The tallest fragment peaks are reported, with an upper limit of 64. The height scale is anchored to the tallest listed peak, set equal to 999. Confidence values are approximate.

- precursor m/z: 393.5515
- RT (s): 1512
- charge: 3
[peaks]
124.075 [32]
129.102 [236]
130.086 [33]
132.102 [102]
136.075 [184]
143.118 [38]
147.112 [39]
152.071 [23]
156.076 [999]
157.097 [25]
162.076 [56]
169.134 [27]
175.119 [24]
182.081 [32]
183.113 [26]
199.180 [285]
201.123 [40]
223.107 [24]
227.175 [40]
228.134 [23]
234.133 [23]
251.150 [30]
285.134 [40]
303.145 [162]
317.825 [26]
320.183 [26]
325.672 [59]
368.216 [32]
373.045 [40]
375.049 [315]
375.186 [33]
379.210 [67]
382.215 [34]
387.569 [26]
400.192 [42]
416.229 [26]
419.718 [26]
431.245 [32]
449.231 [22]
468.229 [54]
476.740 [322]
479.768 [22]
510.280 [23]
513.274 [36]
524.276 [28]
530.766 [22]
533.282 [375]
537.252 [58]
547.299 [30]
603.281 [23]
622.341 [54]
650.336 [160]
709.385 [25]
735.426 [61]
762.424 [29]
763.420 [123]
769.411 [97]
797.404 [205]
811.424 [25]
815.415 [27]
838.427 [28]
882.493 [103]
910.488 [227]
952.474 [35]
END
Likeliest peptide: IINERHLFH
Match probability: 99%
Lower-ranked matches: none found
Mods: none; Monoisotopic mass: 1177.6356 Da; Error: -2.5 ppm; Matched intensity: 51%; Cleavages seen: 7 of 8; From protein: Protein mono-ADP-ribosyltransferase TIPARP (TIPARP, Q7Z3E1); Position in protein: 524-532; Taxon: Homo sapiens; Stretches of unproven order: R5-H6
Ions assigned:
156.08,y1+
303.15,y2+
416.23,y3+
709.39,y5+
838.43,y6+
419.72,y6++
952.47,y7+
476.74,y7++
533.28,y8++
227.18,b2+
763.42,b6+
382.22,b6++
285.13,y2-H2O+
468.23,y7-NH3++
524.28,y8-H2O++
199.18,a2+
735.43,a6+
228.13,int(IN)
251.15,int(HL)
400.19,int(NER)
513.27,int(INER)
537.25,int(NERH)

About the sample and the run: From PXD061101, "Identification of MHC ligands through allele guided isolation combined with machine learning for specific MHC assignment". The biological material was derived from Homo sapiens. Sample conditions: strain: LP-1; material: cell line MHC class I immunopeptides; extract: sequential acetonitrile elution (mix). These are peptides measured without any protease digest. Instrument = Q Exactive; fragmentation = HCD.